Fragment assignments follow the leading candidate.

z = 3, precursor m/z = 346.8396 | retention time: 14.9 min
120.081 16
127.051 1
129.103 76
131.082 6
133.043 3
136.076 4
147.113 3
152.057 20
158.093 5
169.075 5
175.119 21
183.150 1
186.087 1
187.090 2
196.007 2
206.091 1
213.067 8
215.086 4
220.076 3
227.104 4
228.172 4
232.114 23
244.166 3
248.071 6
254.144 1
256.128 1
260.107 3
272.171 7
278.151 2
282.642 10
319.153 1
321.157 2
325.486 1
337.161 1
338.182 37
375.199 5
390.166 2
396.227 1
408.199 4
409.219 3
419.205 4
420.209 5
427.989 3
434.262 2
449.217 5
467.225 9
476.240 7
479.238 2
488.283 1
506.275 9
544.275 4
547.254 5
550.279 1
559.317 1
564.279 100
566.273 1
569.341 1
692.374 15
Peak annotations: 175.119 = y1 +R | 338.182 = y2 +Y | 467.225 = y3 +E | 564.279 = y4 +P | 282.642 = y4(2+) | 692.374 = y5 +K | 396.227 = y6(2+) +V | 476.240 = y7(2+) +C[+57.0215] | 248.071 = b2 +SC[+57.0215] | 158.093 = y1-NH3 | 321.157 = y2-NH3 | 449.217 = y3-H2O | 547.254 = y4-NH3 | 220.076 = a2 | 227.104 = internal PE | 228.172 = internal VK | 232.114 = internal C[+57.0215]V-CO | 260.107 = internal C[+57.0215]V | 390.166 = internal PEY | 133.043 = imm. C(cam) | 136.076 = imm. Y
Peptide: SC[+57.0215]VKPEYR
Conf.: almost certain, 99%
Runners-up: n/a
Modified residues: carbamidomethylation on C2; Chemical formula: C44H71N13O14S; Matched intensity: 56%; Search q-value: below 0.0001; Protein match: L-ornithine N(alpha)-acyltransferase (olsB, Q2YNY9); Location: 136-143; Order not fixed by the main ion series: none

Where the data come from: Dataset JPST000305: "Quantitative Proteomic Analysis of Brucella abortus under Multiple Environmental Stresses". Origin (species): Brucella abortus. The digesting enzyme was trypsin. The instrument in this experiment was Q Exactive.